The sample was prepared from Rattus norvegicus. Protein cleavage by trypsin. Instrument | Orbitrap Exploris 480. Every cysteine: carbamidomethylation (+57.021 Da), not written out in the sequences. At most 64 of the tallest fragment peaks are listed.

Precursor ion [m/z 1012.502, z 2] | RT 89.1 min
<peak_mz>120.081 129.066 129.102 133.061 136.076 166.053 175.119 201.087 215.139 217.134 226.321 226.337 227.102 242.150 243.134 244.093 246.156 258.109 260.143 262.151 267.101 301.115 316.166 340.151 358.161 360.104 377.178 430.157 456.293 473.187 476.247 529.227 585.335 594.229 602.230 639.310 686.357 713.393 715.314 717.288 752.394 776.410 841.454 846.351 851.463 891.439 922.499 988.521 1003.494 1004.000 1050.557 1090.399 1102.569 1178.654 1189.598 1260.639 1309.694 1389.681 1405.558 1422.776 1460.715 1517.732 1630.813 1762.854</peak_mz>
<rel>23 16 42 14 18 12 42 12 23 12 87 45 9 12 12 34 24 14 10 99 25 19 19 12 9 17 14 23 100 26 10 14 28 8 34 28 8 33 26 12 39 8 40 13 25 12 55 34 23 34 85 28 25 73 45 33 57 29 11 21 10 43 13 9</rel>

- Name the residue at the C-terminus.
  It is arginine (R).

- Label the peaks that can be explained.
  262.151 y2+, 1050.557 y9+, 1178.654 y10+, 1309.694 y11+, 922.499 y8+, 175.119 y1+, 752.394 y6+, 602.230 b5+, 1004.000 parent-H2O++ isotope, 639.310 y5+, 715.314 b6+, 473.187 b4+, 851.463 y7+, 215.139 a2+, 1003.494 parent-H2O++, 1422.776 y12+, 136.076 Imm-Y, 360.104 int(DDE), 377.178 y3+, 846.351 b7+, 1630.813 b14-NH3+, 243.134 b2+, 891.439 y15++, 340.151 b3-H2O+, 476.247 y4+, 260.143 int(MK), 358.161 b3+, 1762.854 b15+, 776.410 y13++

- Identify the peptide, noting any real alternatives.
  ELDDELMKQAVLYVDSR 0.99
Probable second peptide in the scan: DQGEVGMEDEPFALGAEASNFQQEPIAR (3+, m/z 1012.46): 244.093 b2+, 246.156 y2+, 301.115 b3+, 430.157 b4+, 456.293 y4+, 529.227 b5+, 585.335 y5+, 713.393 y6+, 717.288 b7+, 841.454 y7+, 988.521 y8+, 1090.399 b10+, 1102.569 y9+, 1189.598 y10+, 1260.639 y11+, 1389.681 y12+, 1405.558 b13+, 1460.715 y13+, 1517.732 y14+